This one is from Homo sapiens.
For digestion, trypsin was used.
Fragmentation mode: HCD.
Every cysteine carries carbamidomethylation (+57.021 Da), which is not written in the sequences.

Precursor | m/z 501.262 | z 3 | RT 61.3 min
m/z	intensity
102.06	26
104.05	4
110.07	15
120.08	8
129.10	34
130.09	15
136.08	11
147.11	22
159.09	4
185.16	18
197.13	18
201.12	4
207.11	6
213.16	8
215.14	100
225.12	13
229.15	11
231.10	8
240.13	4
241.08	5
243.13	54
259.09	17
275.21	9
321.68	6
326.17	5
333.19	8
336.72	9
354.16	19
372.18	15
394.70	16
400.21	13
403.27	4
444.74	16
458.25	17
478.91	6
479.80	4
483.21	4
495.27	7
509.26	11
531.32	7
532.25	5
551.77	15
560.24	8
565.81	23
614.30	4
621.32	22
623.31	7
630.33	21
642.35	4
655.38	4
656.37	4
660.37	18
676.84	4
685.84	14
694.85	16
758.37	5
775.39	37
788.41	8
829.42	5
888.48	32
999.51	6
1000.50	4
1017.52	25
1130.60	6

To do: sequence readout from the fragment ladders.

For the precursor at m/z 501.262 in charge state 3+, the neutral mass is 1500.764 Da.

The y ladder begins at 19.018 (water plus a proton) and is read from the C-terminus:
y1 147.11: +128.09 = K
y2 275.21: +128.10 = K
y3 403.27: +128.06 = Q
y4 531.32: +128.05 = Q
y5 660.37: +129.05 = E
y6 775.39: +115.02 = D
y7 888.48: +113.09 = L/I
y8 1017.52: +129.04 = E
y9 1130.60: +113.08 = L/I
From the last y ion up to MH+: 371.17 = a stretch of undetermined residues

From a start of one proton (1.007), the b ions read from the N-terminal end:
b2 243.13: +242.12 = perhaps E + L/I, or K + N (order unknown)
b3 372.18: +129.05 = E
b5 614.30: +242.12 = perhaps E + L/I, or K + N, or N + Q (order unknown)

These steps get as far as <gap 242.12>ELELDEQQKK, leaving the gaps open. Leu and Ile weigh the same, so both are written L.

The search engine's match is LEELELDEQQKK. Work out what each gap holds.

The gap of 242.12 is LE, calculated 242.127.
The peptide's calculated mass is 1500.767 Da.

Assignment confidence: 0.99
Interpreted peaks: 102.06 = imm E, 129.10 = y1-H2O, 130.09 = y1-NH3, 147.11 = y1, 215.14 = a2, 225.12 = b2-H2O, 231.10 = int(EE-CO), 241.08 = int(EE-H2O), 243.13 = b2, 259.09 = int(EE), 275.21 = y2, 321.68 = y5-H2O 2+, 354.16 = b3-H2O, 372.18 = b3, 403.27 = y3, 444.74 = y7 2+, 509.26 = y8 2+, 531.32 = y4, 565.81 = y9 2+, 614.30 = b5, 621.32 = y10-H2O 2+, 630.33 = y10 2+, 642.35 = y5-H2O, 660.37 = y5, 685.84 = y11-H2O 2+, 694.85 = y11 2+, 758.37 = y6-NH3, 775.39 = y6, 888.48 = y7, 999.51 = y8-H2O, 1000.50 = y8-NH3, 1017.52 = y8, 1130.60 = y9